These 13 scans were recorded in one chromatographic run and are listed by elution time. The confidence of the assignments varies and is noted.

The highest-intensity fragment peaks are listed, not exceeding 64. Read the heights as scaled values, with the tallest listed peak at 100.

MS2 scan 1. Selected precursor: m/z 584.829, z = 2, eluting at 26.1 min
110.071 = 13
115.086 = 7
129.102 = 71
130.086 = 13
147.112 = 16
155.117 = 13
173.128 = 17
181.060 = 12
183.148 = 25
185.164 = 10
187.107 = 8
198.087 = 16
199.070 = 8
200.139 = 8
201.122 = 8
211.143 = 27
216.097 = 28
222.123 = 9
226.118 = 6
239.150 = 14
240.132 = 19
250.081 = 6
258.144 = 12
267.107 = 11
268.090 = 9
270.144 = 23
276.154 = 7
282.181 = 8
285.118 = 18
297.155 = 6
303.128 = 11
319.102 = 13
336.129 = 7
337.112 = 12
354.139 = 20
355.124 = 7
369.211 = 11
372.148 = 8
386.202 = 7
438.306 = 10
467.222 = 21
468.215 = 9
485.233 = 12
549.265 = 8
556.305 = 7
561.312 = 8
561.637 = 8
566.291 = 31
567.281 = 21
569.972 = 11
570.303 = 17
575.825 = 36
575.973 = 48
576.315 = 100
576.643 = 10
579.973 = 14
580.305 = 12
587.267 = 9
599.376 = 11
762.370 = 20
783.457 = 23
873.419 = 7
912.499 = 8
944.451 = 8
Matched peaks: y1 = 147.11, y2 = 276.15, y5 = 599.38, y7 = 783.46, y8 = 912.50, b3 = 386.20, y1-H2O = 129.10, y1-NH3 = 130.09, y2-H2O = 258.14, b2-H2O = 239.15, b2-NH3 = 240.13, p-H2O(2+) = 575.83, p-NH3(2+) = 576.32
Ranking: {"QKEPSPLLEK": "99%"}

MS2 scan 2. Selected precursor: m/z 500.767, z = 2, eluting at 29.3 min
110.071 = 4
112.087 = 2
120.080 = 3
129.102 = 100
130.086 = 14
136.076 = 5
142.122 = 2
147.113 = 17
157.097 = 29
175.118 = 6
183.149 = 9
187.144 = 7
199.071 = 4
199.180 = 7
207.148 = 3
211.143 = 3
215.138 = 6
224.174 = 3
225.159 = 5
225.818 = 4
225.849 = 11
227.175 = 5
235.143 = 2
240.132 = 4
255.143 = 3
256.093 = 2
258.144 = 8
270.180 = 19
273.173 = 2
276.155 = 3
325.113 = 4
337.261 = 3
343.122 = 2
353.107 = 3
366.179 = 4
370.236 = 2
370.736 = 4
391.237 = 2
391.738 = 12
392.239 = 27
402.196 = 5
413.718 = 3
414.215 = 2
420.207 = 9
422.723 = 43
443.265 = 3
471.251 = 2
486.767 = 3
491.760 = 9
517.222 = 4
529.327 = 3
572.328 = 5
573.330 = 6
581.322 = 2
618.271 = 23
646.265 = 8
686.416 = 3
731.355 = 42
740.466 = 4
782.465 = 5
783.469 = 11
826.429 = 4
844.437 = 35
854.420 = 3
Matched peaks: y1 = 147.11, y2 = 276.16, y4 = 420.21, y5 = 517.22, y6 = 618.27, y7 = 731.36, y7(2+) = 366.18, y8 = 844.44, y8(2+) = 422.72, b2 = 157.10, b3 = 270.18, b6 = 581.32, b9 = 854.42, y1-NH3 = 130.09, y2-H2O = 258.14, y4-H2O = 402.20, y8-H2O = 826.43, y8-H2O(2+) = 413.72, y8-NH3(2+) = 414.22, a2 = 129.10, p-H2O(2+) = 491.76, internal-LT-CO = 187.14, internal-TD(-h2o) = 199.07, internal-LL-CO = 199.18, internal-LT = 215.14, internal-LL = 227.18, internal-TD(-h2o)G = 256.09, internal-TD(-h2o)GS = 343.12
Ranking: {"GVLLTD(-h2o)GSEK": "60%", "GVLLT(-h2o)DGSEK": "15%", "GVLLTDGS(-h2o)EK": "10%", "GVLLTDGSE(-h2o)K": "5%"}
The site of the modification is ambiguous.

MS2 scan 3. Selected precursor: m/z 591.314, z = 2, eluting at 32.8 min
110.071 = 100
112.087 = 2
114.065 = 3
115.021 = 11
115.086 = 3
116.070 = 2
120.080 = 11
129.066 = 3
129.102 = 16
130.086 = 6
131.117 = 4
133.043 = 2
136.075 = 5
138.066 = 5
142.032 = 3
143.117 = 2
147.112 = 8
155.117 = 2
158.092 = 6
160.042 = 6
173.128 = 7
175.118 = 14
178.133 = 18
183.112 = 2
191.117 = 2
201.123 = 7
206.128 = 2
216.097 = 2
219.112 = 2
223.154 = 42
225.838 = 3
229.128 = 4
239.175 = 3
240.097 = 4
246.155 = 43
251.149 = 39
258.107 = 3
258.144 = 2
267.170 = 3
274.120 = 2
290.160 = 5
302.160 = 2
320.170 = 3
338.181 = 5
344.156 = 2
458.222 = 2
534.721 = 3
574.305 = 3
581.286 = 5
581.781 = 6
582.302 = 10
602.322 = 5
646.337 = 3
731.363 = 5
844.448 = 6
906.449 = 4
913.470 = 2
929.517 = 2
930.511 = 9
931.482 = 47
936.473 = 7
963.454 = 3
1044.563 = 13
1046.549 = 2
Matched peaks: y1 = 175.12, y2 = 246.16, y5 = 602.32, y6 = 731.36, y7 = 844.45, y8 = 931.48, y9 = 1044.56, b2 = 251.15, b3 = 338.18, b8 = 936.47, y1-NH3 = 158.09, y2-NH3 = 229.13, y3-NH3 = 344.16, y8-H2O = 913.47, b3-H2O = 320.17, a2 = 223.15, internal-LS-CO = 173.13, internal-LS-H2O = 183.11, internal-LS = 201.12, internal-EQ-H2O = 240.10, internal-EQ = 258.11, internal-SIEQ = 458.22, imm H = 110.07, imm R-NH3 = 112.09
Ranking: {"HLSIEQLN(deam)AR": "99%"}

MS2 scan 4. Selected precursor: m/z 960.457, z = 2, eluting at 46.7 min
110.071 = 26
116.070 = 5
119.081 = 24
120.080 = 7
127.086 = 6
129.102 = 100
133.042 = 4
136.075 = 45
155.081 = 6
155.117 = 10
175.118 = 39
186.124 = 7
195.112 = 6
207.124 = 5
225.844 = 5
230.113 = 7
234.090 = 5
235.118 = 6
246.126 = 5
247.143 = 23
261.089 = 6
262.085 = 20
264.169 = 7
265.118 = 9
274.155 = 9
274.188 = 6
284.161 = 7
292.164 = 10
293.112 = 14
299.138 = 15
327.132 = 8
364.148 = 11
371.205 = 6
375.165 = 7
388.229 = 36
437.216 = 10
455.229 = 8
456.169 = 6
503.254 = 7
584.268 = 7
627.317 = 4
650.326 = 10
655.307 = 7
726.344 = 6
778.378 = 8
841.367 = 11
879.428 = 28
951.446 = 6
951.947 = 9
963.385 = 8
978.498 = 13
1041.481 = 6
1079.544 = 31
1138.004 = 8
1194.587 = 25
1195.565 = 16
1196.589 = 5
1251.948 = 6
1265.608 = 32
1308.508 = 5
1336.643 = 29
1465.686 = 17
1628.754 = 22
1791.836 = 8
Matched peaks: y1 = 175.12, y2 = 274.19, y3 = 388.23, y4 = 503.25, y5 = 650.33, y6 = 778.38, y7 = 879.43, y8 = 978.50, y9 = 1079.54, y11 = 1265.61, y12 = 1336.64, y13 = 1465.69, y14 = 1628.75, b2 = 292.16, b3 = 455.23, b4 = 584.27, b5 = 655.31, b6 = 726.34, b7 = 841.37, b9 = 1041.48, y3-NH3 = 371.21, b2-H2O = 274.16, b3-H2O = 437.22, a2 = 264.17, p-H2O(2+) = 951.45, p-NH3(2+) = 951.95, internal-TQ = 230.11, internal-YE-CO = 265.12, internal-YE = 293.11, internal-YY-CO = 299.14, internal-YY = 327.13, internal-YEA = 364.15, imm F = 120.08, imm Y = 136.08
Ranking: {"KYYEAADTVTQFDNVR": "99%"}

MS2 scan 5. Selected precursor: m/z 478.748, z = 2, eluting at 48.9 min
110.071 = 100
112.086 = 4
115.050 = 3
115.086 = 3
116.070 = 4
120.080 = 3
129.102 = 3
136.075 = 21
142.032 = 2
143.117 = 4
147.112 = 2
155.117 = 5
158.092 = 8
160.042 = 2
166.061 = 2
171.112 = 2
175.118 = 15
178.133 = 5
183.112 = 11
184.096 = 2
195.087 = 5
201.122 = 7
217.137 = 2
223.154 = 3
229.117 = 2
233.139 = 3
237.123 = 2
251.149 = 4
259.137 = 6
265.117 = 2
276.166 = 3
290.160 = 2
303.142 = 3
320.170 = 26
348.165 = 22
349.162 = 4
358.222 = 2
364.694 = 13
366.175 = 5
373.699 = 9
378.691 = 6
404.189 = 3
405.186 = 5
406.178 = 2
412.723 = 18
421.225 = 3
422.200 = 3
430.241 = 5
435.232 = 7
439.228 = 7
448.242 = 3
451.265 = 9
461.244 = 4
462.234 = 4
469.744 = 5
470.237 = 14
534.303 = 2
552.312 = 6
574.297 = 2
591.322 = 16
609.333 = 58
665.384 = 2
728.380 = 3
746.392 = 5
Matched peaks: y1 = 175.12, y3 = 405.19, y6(2+) = 378.69, b2 = 201.12, b4 = 439.23, b5 = 552.31, y1-NH3 = 158.09, b2-H2O = 183.11, b3-H2O = 320.17, b5-H2O = 534.30, p-H2O(2+) = 469.74, p-NH3(2+) = 470.24, internal-HTLT(-h2o) = 435.23, imm H = 110.07, imm R-NH3 = 112.09
Ranking: {"VTHTLT(-h2o)M(ox)R": "90%"}

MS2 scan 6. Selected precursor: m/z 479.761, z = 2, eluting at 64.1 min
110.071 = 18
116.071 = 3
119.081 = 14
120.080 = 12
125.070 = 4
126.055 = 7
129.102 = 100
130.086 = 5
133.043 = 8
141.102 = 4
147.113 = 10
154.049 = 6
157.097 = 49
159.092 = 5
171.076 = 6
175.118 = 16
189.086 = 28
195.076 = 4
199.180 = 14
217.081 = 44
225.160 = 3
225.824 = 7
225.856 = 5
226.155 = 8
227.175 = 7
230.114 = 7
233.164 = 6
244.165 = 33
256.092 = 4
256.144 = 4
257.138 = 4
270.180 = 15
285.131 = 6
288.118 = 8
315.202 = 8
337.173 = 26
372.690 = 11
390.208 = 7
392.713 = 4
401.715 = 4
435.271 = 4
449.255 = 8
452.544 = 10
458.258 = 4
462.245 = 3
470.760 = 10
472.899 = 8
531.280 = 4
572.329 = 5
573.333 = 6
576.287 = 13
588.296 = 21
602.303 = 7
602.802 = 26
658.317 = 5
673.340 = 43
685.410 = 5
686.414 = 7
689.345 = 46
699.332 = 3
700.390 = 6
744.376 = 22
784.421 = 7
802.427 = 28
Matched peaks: y1 = 147.11, y2 = 244.17, y3 = 315.20, y5 = 531.28, y6 = 588.30, y7 = 689.35, y8 = 802.43, y8(2+) = 401.72, b1 = 157.10, b2 = 270.18, y1-NH3 = 130.09, y2-H2O = 226.16, y5-H2O(2+) = 257.14, y8-H2O = 784.42, y8-H2O(2+) = 392.71, a1 = 129.10, p-H2O(2+) = 470.76, internal-TD-CO = 189.09, internal-TD = 217.08, internal-TDA = 288.12
Ranking: {"(carb)-ILTGTDAPK": "85%"}

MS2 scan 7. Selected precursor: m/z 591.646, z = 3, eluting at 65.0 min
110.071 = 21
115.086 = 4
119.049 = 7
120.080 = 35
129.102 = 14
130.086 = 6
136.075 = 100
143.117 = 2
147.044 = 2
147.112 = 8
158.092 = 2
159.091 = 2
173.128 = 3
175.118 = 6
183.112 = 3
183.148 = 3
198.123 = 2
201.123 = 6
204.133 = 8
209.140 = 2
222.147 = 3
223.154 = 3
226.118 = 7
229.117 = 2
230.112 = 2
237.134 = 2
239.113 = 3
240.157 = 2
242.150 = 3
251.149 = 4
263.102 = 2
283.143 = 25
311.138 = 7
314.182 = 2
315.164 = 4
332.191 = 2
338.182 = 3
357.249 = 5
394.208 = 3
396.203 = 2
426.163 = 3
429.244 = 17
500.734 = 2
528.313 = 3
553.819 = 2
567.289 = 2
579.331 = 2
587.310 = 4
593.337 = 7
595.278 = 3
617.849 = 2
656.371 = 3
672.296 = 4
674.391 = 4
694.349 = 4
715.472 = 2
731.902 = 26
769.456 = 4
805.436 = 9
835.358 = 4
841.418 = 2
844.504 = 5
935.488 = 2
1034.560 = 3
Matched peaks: y1 = 147.11, y2 = 204.13, y3 = 332.19, y4 = 429.24, y5 = 528.31, y6 = 656.37, y7 = 769.46, y10(2+) = 553.82, y11(2+) = 617.85, y12(2+) = 674.39, y13(2+) = 731.90, y14(2+) = 805.44, b2 = 311.14, b3 = 426.16, y1-H2O = 129.10, y1-NH3 = 130.09, y3-H2O = 314.18, y3-NH3 = 315.16, a2 = 283.14, internal-PQ-CO = 198.12, internal-DL-CO = 201.12, internal-HV-CO = 209.14, internal-PQ = 226.12, internal-DL = 229.12, internal-QT = 230.11, internal-HV = 237.13, internal-TH = 239.11, internal-LQ = 242.15, internal-FD = 263.10, internal-THV = 338.18, imm H = 110.07, imm F = 120.08, imm Y = 136.08
Ranking: {"YFDLQTHVIQVPQGK": "99%"}

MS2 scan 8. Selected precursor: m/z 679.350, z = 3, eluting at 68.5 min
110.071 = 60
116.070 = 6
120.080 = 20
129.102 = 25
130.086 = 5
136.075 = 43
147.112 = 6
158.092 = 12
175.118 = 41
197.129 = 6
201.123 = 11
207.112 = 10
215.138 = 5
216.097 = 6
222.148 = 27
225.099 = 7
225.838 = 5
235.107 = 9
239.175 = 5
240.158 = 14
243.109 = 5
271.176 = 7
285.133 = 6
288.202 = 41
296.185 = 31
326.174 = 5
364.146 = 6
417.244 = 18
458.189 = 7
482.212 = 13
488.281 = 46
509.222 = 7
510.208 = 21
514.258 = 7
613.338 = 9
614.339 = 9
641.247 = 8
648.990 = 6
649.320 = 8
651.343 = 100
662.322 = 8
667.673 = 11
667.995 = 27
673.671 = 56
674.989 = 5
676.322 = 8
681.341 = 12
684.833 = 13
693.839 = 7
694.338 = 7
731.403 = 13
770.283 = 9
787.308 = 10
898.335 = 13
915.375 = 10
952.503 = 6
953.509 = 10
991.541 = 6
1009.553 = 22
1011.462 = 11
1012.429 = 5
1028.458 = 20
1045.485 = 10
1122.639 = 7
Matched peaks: y1 = 175.12, b2 = 243.11, b6 = 787.31, b7 = 915.38, b7(2+) = 458.19, b8 = 1028.46, y1-NH3 = 158.09, b2-H2O = 225.10, b4-H2O = 509.22, b4-NH3 = 510.21, b5-NH3 = 641.25, b6-NH3 = 770.28, b7-NH3 = 898.34, internal-YAE = 364.15, imm H = 110.07, imm F = 120.08, imm Y = 136.08
Ranking: {"QNFHMEQLKYAELRAR via the M+2 peak": "80%"}

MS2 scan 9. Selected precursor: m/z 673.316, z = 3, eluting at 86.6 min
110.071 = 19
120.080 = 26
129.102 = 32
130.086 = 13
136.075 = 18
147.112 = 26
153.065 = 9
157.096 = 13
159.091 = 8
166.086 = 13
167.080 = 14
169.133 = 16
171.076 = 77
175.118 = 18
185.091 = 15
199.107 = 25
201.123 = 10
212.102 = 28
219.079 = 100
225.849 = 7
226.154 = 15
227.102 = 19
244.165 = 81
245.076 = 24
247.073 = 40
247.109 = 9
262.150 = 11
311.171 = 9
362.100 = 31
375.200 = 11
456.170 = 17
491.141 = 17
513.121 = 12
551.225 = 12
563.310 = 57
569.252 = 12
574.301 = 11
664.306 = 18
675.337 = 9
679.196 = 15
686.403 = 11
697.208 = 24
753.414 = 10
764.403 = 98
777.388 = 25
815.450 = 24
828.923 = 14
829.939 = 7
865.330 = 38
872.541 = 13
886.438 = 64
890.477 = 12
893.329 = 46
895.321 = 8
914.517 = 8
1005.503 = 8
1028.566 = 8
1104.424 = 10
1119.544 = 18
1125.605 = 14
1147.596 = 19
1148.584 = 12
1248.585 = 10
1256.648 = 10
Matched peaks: y1 = 147.11, y2 = 244.17, y6 = 686.40, y7 = 815.45, y8 = 914.52, y9 = 1028.57, y10 = 1125.61, y10(2+) = 563.31, y14(2+) = 753.41, y15(2+) = 828.92, y16(2+) = 886.44, b2 = 247.07, b3 = 362.10, b4 = 513.12, b6 = 697.21, b8 = 893.33, b10 = 1104.42, y1-H2O = 129.10, y1-NH3 = 130.09, y2-H2O = 226.15, b6-H2O = 679.20, a2 = 219.08, a8 = 865.33, internal-PS-CO = 157.10, internal-PS-H2O = 167.08, internal-PS = 185.09, internal-VT = 201.12, internal-PN = 212.10, internal-VPN = 311.17, internal-PNVEE = 569.25
Ranking: {"DMDEPSPVPNVEEVTLPK plus a sodium ion in place of a proton (+21.982 Da), site not determined": "90%"}

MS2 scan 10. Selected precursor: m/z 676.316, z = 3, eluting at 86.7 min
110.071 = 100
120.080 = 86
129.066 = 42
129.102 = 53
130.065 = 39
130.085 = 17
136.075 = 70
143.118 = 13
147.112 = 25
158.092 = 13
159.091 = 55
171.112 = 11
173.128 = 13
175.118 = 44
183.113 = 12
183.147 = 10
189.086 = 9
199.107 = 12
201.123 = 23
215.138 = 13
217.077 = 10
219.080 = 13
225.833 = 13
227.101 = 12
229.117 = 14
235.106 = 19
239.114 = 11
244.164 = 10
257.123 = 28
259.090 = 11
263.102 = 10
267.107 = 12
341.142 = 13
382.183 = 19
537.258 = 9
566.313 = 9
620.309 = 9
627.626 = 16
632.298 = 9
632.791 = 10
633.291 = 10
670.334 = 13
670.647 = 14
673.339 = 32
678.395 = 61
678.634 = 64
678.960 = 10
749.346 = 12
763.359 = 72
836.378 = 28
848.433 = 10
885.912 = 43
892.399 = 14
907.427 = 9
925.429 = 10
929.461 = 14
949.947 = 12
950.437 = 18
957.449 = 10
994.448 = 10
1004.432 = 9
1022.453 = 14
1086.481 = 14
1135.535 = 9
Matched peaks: y1 = 147.11, y6 = 763.36, y6(2+) = 382.18, y7 = 892.40, y13(2+) = 836.38, y14(2+) = 885.91, y15(2+) = 949.95, b2 = 129.07, b3 = 257.12, b7 = 749.35, b9 = 1022.45, b10 = 1135.54, y1-H2O = 129.10, y1-NH3 = 130.09, b3-H2O = 239.11, b9-H2O = 1004.43, p-NH3(3+) = 670.65, internal-PEN = 341.14, imm F = 120.08, imm W = 159.09
Ranking: {"GAQVEEIWSLEPENFEK + a sodium ion in place of a proton (+21.982 Da) (site open)": "90%"}

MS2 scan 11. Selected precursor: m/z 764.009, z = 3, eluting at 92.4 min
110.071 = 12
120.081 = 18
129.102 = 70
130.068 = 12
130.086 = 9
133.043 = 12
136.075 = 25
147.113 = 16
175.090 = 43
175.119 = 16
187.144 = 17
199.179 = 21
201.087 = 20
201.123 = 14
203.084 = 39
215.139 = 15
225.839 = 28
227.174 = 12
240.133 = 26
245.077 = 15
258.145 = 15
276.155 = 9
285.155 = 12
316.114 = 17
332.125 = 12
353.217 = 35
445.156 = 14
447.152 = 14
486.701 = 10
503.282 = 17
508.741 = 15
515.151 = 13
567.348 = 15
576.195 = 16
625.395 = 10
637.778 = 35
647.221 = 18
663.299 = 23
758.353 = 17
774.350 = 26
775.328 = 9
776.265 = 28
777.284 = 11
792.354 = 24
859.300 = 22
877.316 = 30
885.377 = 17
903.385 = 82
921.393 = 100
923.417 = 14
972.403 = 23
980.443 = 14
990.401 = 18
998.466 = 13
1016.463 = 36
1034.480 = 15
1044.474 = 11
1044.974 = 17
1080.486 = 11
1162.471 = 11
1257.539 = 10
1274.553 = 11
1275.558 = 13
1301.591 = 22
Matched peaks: no assignments
Ranking: unknown

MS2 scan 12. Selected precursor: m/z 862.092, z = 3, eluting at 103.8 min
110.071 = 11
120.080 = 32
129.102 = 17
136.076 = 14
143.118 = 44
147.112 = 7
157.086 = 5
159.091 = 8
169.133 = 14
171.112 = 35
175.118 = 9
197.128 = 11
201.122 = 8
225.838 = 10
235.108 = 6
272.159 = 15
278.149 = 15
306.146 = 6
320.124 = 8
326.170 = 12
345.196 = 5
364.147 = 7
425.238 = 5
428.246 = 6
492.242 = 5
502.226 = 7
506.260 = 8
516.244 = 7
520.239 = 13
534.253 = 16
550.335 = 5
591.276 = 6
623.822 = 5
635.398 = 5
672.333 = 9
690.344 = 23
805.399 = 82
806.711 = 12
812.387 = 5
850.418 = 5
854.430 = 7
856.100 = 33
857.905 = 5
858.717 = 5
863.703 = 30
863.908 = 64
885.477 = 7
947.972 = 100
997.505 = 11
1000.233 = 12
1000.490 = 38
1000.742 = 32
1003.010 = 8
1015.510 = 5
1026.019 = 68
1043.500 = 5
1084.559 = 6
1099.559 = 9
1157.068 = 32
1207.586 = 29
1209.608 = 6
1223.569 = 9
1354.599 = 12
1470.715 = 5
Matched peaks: y1 = 147.11, y4 = 550.34, y12 = 1470.72, y16(2+) = 947.97, y17(2+) = 997.51, y18(2+) = 1026.02, y19(2+) = 1099.56, y20(2+) = 1157.07, y21(2+) = 1207.59, y21(3+) = 805.40, b2 = 171.11, b3 = 272.16, b5 = 534.25, b6 = 591.28, b7 = 690.34, b10 = 1015.51, y1-H2O = 129.10, b5-H2O = 516.24, b7-H2O = 672.33, a2 = 143.12, a5 = 506.26, p-H2O(3+) = 856.10, internal-VP-CO = 169.13, internal-VP = 197.13, internal-VT = 201.12, internal-N(deam)FG = 320.12, internal-PVE = 326.17, internal-TN(deam)F = 364.15, internal-VPVE = 425.24, imm F = 120.08
Ranking: {"AVTN(deam)FGVPVEVFDSEEAEIFQKK": "90%"}

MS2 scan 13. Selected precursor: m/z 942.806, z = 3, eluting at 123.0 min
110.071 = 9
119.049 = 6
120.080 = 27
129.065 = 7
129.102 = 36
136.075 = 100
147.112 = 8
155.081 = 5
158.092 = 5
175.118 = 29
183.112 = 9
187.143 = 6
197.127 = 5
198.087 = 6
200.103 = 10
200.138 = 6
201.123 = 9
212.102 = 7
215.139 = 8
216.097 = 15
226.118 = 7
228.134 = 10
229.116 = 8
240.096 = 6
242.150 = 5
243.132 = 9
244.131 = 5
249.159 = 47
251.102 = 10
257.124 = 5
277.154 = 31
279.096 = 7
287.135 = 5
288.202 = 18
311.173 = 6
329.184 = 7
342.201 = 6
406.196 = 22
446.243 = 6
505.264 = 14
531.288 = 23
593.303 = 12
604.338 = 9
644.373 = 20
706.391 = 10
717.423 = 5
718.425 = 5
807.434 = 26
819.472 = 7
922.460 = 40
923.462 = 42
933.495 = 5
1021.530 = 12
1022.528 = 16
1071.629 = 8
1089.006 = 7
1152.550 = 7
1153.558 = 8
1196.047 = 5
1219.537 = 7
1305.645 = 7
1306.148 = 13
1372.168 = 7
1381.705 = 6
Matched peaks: y1 = 147.11, y4 = 446.24, y5 = 593.30, y6 = 706.39, y7 = 819.47, y12 = 1381.71, b10 = 1219.54, y1-H2O = 129.10, y2-H2O = 200.14, y2-NH3 = 201.12, imm F = 120.08, imm Y = 136.08
Ranking: {"LKMEEYDD(-h2o)VNLLTADFQLLFNNAK": "15%", "LKMEEYD(-h2o)DVNLLTADFQLLFNNAK": "15%", "LKME(-h2o)EYDDVNLLTADFQLLFNNAK": "5%", "LKMEE(-h2o)YDDVNLLTADFQLLFNNAK": "5%"}
The site of the modification is ambiguous.

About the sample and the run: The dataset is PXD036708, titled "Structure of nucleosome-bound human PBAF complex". Sample organism: Homo sapiens. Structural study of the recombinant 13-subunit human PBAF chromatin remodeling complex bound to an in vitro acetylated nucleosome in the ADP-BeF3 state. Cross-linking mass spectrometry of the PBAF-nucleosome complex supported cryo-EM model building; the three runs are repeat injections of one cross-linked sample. Experimental condition: strain: Expi293F; material: purified recombinant PBAF complex bound to acetylated nucleosome; treatment: DSS cross-linking with ADP-BeF3. The digestion used trypsin. The instrument was Q Exactive, and the fragmentation method was HCD.